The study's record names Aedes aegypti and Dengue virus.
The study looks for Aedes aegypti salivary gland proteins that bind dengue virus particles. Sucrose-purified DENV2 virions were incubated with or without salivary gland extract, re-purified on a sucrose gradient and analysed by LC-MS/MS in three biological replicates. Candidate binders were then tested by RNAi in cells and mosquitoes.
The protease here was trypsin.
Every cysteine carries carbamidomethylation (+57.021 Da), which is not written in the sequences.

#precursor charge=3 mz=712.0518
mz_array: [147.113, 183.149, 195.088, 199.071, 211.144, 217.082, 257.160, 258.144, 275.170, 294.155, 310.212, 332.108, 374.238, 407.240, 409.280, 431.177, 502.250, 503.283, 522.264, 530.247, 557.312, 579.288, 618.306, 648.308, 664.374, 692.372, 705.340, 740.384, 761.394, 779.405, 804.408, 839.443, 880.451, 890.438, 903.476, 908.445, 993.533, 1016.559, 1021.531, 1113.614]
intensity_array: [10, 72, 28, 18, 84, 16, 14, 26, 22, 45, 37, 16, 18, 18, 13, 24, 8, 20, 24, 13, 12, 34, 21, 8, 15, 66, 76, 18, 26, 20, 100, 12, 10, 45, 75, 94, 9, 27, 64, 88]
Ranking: {"GHVIDGISELPLVVSDEVQK": "confident"}
Modifications: none | Mass error: +0.9 ppm | Share of listed intensity explained: 96% | Cleavages seen: 18 of 19 | Species: Aedes aegypti | Precursor neutral mass: 2133.134 Da
Marked peaks:
- 147.113: y1
- 183.149: int(LP-28)
- 195.088: b2
- 199.071: int(SE-18)
- 211.144: int(LP)
- 217.082: int(SE)
- 257.160: y2-18
- 258.144: y2-17
- 275.170: y2
- 294.155: b3
- 310.212: int(PLV)
- 332.108: int(SDE)
- 374.238: y3
- 407.240: b4
- 409.280: int(PLVV)
- 431.177: int(VSDE)
- 503.283: y4
- 522.264: b5
- 557.312: y10^2
- 579.288: b6
- 618.306: y5
- 664.374: a7
- 692.372: b7
- 705.340: y6
- 761.394: b8-18
- 779.405: b8
- 804.408: y7
- 880.451: a9
- 890.438: b9-18
- 903.476: y8
- 908.445: b9
- 993.533: a10
- 1016.559: y9
- 1021.531: b10
- 1113.614: y10